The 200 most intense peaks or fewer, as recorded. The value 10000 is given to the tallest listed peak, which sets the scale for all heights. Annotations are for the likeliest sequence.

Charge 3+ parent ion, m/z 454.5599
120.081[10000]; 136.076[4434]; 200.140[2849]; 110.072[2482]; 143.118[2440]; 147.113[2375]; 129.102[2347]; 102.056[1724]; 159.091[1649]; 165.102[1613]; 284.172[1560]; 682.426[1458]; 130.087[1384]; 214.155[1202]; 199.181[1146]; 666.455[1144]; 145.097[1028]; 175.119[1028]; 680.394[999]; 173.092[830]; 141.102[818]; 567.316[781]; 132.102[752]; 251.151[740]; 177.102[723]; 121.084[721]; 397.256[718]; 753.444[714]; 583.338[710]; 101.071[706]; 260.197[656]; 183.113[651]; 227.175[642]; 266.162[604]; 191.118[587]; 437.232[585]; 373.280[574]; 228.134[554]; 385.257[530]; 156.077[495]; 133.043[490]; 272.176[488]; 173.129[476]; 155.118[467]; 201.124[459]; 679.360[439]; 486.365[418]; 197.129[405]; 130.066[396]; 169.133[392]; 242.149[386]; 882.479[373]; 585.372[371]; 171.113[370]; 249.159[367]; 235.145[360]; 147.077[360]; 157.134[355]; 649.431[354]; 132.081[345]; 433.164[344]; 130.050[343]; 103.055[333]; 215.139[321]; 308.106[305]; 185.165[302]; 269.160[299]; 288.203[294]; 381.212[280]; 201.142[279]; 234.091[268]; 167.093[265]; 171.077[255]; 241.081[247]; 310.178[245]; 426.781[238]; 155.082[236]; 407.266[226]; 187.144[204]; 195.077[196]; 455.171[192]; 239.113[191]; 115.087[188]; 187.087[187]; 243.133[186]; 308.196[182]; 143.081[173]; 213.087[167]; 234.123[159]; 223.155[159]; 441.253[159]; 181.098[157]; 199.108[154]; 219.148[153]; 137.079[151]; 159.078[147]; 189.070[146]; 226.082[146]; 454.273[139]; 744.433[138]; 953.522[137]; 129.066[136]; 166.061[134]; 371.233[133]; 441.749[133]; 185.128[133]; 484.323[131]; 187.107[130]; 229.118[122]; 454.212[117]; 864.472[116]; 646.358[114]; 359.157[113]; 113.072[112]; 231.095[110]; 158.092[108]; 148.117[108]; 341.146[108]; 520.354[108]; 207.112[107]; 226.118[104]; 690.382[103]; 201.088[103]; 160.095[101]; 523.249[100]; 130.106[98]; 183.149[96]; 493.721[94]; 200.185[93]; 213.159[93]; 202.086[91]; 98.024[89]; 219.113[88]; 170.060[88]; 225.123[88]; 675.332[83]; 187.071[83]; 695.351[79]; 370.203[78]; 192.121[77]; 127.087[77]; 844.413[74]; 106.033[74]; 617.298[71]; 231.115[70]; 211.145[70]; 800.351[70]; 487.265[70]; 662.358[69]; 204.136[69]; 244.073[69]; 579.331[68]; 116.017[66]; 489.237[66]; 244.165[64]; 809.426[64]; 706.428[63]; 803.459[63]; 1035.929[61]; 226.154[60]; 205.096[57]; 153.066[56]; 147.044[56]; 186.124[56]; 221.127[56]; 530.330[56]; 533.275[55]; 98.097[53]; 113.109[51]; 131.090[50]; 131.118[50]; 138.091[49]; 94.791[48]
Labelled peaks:
ion	m/z
y1 +K	147.113
y2 +H	284.172
y3 +L	397.256
y4 +W	583.338
y6 +GL	753.444
y7 +E	882.479
y7(2+)	441.749
y8 +A	953.522
b2 +FC[+57.0215]	308.106
y1-18	129.102
y1-17	130.087
y2-18	266.162
y7-18	864.472
int(TAEG)	359.157
int(WLH)	437.232
imm(E)	102.056
imm(H)	110.072
imm(F)	120.081
imm(C(cam))	133.043
imm(W)	159.091
imm(F) isotope	121.084
y1-17 isotope	131.090
y1 isotope	148.117
imm(W) isotope	160.095
Potential peptides: {"FC[+57.0215]TAEGLWLHK": 0.99}
Formula: C63H92N16O16S; Precursor mass error: -1.4 ppm; Backbone bonds with an ion: 8 of 10; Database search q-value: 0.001; Source protein: Glucagon-like peptide 1 receptor (Glp1r, O35659); Protein's organism: Mus musculus

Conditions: The sample was sourced from Mus musculus. Sample conditions: strain: NOD; material: pancreatic islets. Cleavage enzyme: trypsin. Mass spectrometer: timsTOF. Note that fragments of known charge are reported as if singly charged.